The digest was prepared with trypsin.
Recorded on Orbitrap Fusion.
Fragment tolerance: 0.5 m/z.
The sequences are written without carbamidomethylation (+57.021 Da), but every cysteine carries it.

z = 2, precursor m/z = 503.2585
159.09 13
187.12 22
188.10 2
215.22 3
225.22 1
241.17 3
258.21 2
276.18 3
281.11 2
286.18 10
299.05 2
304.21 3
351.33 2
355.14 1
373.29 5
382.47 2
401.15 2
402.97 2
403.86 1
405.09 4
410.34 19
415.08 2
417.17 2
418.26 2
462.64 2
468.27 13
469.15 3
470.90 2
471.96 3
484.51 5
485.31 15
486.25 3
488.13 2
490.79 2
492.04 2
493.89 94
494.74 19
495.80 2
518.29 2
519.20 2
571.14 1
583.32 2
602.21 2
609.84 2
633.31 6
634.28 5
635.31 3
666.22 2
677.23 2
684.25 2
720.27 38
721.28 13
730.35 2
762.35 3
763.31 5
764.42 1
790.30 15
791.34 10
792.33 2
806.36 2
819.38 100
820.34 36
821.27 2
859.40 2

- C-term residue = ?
  K, lysine.

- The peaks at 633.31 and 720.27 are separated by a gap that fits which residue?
  Delta = 86.96; match: serine (S) (residue mass 87.03).

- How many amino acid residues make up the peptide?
  A total of 9 residues.

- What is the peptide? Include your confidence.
  1. SVVSEVEEK: almost certain, 99%

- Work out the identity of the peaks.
  m/z 819.38: y7+
m/z 493.89: p-H2O++
m/z 720.27: y6+
m/z 820.34: y7+ iso1
m/z 187.12: b2+
m/z 410.34: y7++
m/z 721.28: y6+ iso1
m/z 159.09: a2+
m/z 286.18: b3+
m/z 633.31: y5+
m/z 373.29: b4+
m/z 405.09: y3+
m/z 276.18: y2+
m/z 730.35: b7+
m/z 859.40: b8+

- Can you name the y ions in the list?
  y2, y3, y5, y6 and y7.

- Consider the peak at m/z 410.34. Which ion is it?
  The peak at m/z 410.34 is y7++: the last 7 residues (VSEVEEK), charge 2+.

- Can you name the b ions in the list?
  b2, b3, b4, b7 and b8.